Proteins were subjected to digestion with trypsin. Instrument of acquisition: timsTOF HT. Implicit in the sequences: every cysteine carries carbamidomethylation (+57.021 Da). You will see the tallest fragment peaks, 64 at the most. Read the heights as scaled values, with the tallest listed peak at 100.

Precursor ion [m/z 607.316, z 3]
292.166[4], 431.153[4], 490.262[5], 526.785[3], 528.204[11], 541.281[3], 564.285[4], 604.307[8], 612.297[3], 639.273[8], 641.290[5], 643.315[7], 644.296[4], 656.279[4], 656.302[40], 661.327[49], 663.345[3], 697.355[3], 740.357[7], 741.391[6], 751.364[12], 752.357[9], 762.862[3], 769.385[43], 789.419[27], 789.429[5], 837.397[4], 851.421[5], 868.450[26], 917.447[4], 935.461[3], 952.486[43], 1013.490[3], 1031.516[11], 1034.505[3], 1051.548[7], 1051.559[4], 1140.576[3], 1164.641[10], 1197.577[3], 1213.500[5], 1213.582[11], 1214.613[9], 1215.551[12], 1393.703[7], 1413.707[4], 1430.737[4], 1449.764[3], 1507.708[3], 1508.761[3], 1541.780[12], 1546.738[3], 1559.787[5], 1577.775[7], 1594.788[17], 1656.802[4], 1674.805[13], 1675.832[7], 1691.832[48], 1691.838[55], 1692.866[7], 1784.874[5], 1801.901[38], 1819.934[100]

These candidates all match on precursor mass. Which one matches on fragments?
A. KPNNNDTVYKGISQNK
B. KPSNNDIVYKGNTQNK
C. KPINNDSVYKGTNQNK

Pick B, KPSNNDIVYKGNTQNK. Matching the b and y ions to the spectrum gives 3 for A, 17 for B and 11 for C.

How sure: 99%
Annotation:
mz,ion
292.166,int YK
431.153,int SNND
490.262,y4
528.204,int PSNND
541.281,b5
604.307,y5
639.273,b6-NH3
641.290,int PSNNDI
643.315,y6-H2O
644.296,y6-NH3
656.302,b6
661.327,y6
697.355,y12++
741.391,a7
751.364,b7-H2O
752.357,b7-NH3
769.385,b7
789.419,y7
851.421,b8-NH3
868.450,b8
935.461,y8-NH3
952.486,y8
1013.490,b9-H2O
1031.516,b9
1051.548,y9
1164.641,y10
1393.703,y12
1413.707,b13-H2O
1541.780,b14-H2O
1559.787,b14
1577.775,y14-NH3
1594.788,y14
1656.802,b15-NH3
1674.805,y15-NH3
1691.832,y15
1819.934,prec